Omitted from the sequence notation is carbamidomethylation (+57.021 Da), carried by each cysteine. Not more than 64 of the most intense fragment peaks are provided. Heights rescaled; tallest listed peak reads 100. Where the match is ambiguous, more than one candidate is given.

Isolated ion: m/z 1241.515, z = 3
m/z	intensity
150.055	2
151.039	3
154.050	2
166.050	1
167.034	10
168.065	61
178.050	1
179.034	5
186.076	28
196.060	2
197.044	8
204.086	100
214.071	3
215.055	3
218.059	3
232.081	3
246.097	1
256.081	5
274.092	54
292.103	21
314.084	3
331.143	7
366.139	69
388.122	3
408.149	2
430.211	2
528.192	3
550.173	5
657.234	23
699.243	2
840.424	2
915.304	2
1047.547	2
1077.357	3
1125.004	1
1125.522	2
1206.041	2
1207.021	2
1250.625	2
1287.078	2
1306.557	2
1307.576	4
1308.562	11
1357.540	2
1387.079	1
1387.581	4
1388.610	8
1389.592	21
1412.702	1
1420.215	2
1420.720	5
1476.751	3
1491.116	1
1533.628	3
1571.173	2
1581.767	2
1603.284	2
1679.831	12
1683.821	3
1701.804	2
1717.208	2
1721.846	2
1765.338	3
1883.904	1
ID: CGLVPVLAENYN(HexNAc5Hex4NeuAc2)K [90%]
Elemental formula: C151H244N24O81S
Calculated monoisotopic mass: 3721.5432 Da
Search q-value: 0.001
Ions assigned: 204.086 ox HexNAc; 366.139 ox HexHexNAc; 168.065 ox HexNAc-2H2O; 274.092 ox NeuAc-H2O; 186.076 ox HexNAc-H2O; 657.234 ox HexHexNAcNeuAc; 292.103 ox NeuAc; 1679.831 Y1; 331.143 b3; 528.192 ox Hex2HexNAc; 1476.751 Y0; 218.059 b2; 1047.547 y9; 430.211 b4; 840.424 Y1^2+

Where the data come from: Proteins were proteolysed with trypsin. Peptide fragmentation: HCD.